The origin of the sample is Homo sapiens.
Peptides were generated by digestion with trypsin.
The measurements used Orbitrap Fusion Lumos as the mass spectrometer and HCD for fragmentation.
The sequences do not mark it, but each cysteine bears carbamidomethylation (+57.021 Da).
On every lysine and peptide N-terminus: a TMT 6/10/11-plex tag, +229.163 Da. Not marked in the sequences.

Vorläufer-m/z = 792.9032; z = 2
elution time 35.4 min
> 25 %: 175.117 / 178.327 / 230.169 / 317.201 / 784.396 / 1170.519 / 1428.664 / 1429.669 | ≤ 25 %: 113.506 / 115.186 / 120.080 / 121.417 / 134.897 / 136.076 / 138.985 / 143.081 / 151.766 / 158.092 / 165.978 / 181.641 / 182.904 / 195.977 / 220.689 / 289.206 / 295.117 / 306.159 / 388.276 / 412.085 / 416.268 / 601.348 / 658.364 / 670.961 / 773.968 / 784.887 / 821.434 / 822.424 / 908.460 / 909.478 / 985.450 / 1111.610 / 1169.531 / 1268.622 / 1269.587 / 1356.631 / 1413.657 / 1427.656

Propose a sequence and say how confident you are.
#1 SVGQGYSVGQSMR: near certain

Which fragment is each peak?
imm(Y) 136.076 | y1-NH3 158.092 | y1 175.117 | intact tag 230.169 | a1 289.206 | y2 306.159 | b1 317.201 | a2 388.276 | b2 416.268 | b4 601.348 | b5 658.364 | precursor-NH3++ 784.396 | b6 821.434 | b7 908.460 | y11 1169.531 | y12 1268.622